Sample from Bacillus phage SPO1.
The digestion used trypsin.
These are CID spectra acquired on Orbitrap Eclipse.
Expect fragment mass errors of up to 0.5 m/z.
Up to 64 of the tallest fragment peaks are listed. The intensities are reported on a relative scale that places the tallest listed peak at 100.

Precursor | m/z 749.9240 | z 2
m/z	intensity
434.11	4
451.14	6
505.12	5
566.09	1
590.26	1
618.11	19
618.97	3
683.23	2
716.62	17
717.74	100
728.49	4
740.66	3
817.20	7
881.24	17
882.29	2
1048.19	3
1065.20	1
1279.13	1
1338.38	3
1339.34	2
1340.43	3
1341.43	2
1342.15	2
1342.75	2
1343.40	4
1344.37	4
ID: (+304.21)-EAIPAM(+15.99)DK(+304.21)
Confidence: secure, 99%
Other possibilities: none
Mods: a TMTpro tag on the N-terminus, oxidation on M6 and a TMTpro tag on K8 | Calculated mass: 1497.8358 Da | Precursor mass error: -1.6 ppm | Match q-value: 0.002
Labelled peaks:
y1: 451.14
y2: 566.09
y5: 881.24
b2: 505.12
b3: 618.11
b7: 1048.19
a3: 590.26
p-H2O²⁺: 740.66
b3 13C: 618.97
y5 13C: 882.29